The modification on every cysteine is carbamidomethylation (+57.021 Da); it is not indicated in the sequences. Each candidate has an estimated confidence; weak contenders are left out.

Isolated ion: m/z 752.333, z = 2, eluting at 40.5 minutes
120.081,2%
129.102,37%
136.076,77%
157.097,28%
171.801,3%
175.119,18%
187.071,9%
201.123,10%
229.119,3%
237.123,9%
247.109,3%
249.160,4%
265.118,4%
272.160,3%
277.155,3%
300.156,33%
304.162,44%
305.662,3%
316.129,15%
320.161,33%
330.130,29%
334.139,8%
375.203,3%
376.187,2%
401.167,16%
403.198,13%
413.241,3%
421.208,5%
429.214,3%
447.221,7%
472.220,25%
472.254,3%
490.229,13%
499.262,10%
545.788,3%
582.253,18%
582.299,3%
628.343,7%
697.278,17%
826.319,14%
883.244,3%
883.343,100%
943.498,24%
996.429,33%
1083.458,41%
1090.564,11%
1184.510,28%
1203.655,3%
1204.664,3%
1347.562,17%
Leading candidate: (carb)-IYTSIGEDYDER, probability 90%
Chemical formula: C64H94N16O26; Calculated mass: 1502.6525 Da; Share of listed intensity explained: 75%; Protein match: Prohibitin 1 (Phb1, P67778); Protein's organism: Mus musculus; Neutral mass: 1502.651 Da; Residues whose order the peaks leave open: Y9-D10
What each peak is: [(175.119, "y1+"), (304.162, "y2+"), (582.253, "y4+"), (697.278, "y5+"), (826.319, "y6+"), (883.343, "y7+"), (996.429, "y8+"), (1083.458, "y9+"), (1184.510, "y10+"), (1347.562, "y11+"), (157.097, "b1+"), (320.161, "b2+"), (421.208, "b3+"), (403.198, "b3-H2O+"), (490.229, "b4-H2O+"), (129.102, "a1+"), (187.071, "int GE"), (201.123, "int SI"), (237.123, "int YT-CO"), (247.109, "int YT-H2O"), (265.118, "int YT"), (300.156, "int IGE"), (136.076, "imm(Y)")]

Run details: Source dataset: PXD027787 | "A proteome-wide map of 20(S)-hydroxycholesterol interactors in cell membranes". Species sampled: Mus musculus. Conditions of this sample: strain: NIH3T3; material: cell lysate; extract: biotinylated 20(S)-hydroxycholesterol probe pulldown. Digestion of the proteins employed trypsin. Fragmented using HCD.